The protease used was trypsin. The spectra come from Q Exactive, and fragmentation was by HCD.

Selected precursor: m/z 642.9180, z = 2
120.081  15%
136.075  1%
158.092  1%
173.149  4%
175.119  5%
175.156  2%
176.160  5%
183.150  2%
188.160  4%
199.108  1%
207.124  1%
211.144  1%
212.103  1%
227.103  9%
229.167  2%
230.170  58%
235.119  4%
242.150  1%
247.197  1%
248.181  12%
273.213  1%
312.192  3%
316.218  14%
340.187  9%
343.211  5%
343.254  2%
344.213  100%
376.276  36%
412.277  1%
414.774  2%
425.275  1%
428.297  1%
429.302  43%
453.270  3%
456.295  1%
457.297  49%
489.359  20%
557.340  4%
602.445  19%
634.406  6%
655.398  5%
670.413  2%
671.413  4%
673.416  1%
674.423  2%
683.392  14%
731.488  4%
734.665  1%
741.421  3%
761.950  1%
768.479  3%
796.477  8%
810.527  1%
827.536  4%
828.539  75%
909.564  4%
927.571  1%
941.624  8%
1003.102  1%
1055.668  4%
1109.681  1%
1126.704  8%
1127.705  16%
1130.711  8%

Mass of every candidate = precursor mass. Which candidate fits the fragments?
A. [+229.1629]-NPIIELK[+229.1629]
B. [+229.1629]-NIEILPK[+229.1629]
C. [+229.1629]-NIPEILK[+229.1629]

C = [+229.1629]-NIPEILK[+229.1629].

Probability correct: 99%
Fragment matches: 344.213 b1, 828.539 y5, 230.170 cleaved tag, 457.297 b2, 429.302 a2, 376.276 y1, 489.359 y2, 602.445 y3, 316.218 a1, 683.392 b4, 340.187 internal IPE, 227.103 internal PE, 796.477 b5, 941.624 y6, 634.406 prec-NH3++, 655.398 a4, 731.488 y4, 909.564 b6, 453.270 internal IPEI, 768.479 a5, 414.774 y5++, 183.150 internal IP-CO, 199.108 internal PE-CO, 810.527 y5-H2O, 211.144 internal IP